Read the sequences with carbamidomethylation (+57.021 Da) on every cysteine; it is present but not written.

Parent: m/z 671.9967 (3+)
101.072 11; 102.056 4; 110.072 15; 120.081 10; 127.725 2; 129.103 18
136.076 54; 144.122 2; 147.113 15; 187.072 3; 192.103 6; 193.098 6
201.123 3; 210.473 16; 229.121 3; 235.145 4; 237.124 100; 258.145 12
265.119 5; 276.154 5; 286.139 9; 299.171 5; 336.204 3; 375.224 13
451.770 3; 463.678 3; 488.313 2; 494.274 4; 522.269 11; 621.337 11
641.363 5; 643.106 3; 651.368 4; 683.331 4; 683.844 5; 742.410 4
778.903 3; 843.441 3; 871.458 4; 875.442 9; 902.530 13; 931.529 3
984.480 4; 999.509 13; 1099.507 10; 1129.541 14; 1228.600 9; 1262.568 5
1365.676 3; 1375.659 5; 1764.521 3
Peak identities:
- a2+, 237.12
- imm(Y), 136.08
- y1-H2O+, 129.10
- y1+, 147.11
- imm(H), 110.07
- y9+, 1129.54
- y3+, 375.22
- y2-H2O+, 258.15
- imm(F), 120.08
- y10+, 1228.60
- y15++, 875.44
- GEV internal, 286.14
- b2+, 265.12
- y2+, 276.15
- y11++, 683.33
- y5+, 651.37
- imm(E), 102.06
- EV internal, 229.12
- y11+, 1365.68
- GE internal, 187.07
- VVH internal, 336.20
- EV-CO internal, 201.12
- y4+, 488.31
Candidate: TYGEVVHVSEFDYIVEK (prob. 0.99)
Formula: C93H136N20O30 | Precursor mass error: -2.4 ppm | Explained intensity: 66% | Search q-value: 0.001 | Source protein: 4-hydroxybutyrate CoA transferase (cat2, Q185L2) | Position in protein: 162-178 | Protein's organism: Clostridioides difficile | Order not shown by the fragments: T1-Y2, G3-V6, S9-D12

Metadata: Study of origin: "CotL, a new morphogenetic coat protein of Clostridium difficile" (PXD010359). Species: Clostridioides difficile 630. Conditions of this sample: strain: 630; material: spores; extract: total spore proteins, urea 8 M. Proteins were cut into peptides with trypsin. Acquisition: HCD on Q Exactive HF.